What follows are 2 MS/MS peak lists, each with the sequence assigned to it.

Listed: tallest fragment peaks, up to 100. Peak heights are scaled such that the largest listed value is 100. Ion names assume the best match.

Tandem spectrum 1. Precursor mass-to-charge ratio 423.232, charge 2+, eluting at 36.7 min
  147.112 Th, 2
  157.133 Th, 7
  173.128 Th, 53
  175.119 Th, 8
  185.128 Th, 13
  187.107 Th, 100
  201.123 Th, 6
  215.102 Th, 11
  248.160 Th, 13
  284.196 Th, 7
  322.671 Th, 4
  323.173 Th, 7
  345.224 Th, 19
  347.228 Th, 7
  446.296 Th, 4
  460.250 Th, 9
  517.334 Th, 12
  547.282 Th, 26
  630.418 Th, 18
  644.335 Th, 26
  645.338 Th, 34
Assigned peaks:
175.119 → y1 +R
345.224 → y3 +VA
460.250 → y4 +D
547.282 → y5 +S
644.335 → y6 +P
322.671 → y6 2+
201.123 → b2 +SL
173.128 → a2
323.173 → y6 2+ iso1
645.338 → y6 iso1
Possible identities:
1. SLPSDVAR with an M+1 precursor (firm)
PTMs: none | Formula: C35H61N11O13 | Intensity explained: 50% | Neutral mass: 844.449 Da (M+1 peak)

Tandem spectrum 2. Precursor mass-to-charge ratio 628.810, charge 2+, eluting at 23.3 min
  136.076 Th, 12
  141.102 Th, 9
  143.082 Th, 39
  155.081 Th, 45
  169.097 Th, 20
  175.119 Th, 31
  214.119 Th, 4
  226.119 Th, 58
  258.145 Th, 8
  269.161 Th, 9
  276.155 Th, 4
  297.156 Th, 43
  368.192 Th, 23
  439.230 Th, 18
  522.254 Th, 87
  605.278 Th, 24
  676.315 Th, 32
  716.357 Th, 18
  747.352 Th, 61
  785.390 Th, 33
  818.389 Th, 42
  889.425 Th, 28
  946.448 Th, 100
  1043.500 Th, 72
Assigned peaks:
276.155 → y2 +EK
605.278 → y5 +AEE
676.315 → y6 +A
747.352 → y7 +A
818.389 → y8 +A
889.425 → y9 +A
946.448 → y10 +G
1043.500 → y11 +P
522.254 → y11 2+
143.082 → b2 +AA
214.119 → b3 +A
368.192 → b5 +PG
439.230 → b6 +A
258.145 → y2-H2O
141.102 → int AP-CO
155.081 → int PG
169.097 → int AP
226.119 → int APG
297.156 → int AAPG
Possible identities:
1. AAAPGAAAAAEEEK (firm)
PTMs: none | Formula: C52H85N15O21 | Intensity explained: 88% | Neutral mass: 1255.605 Da

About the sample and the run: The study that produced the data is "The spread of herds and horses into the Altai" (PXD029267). Dental calculus demineralised in 0.5 M EDTA, reduced, alkylated, trypsin digested via FASP (Z samples) or SP3 (DA samples), C18 StageTip clean-up; nanoLC C18 HSS T3, data-dependent HCD top-12 on Q Exactive or Q Exactive HF. Sample details: organism: Homo sapiens; material: dental calculus (ancient). The peptides result from digestion with trypsin. For these measurements the instrument was Q Exactive HF.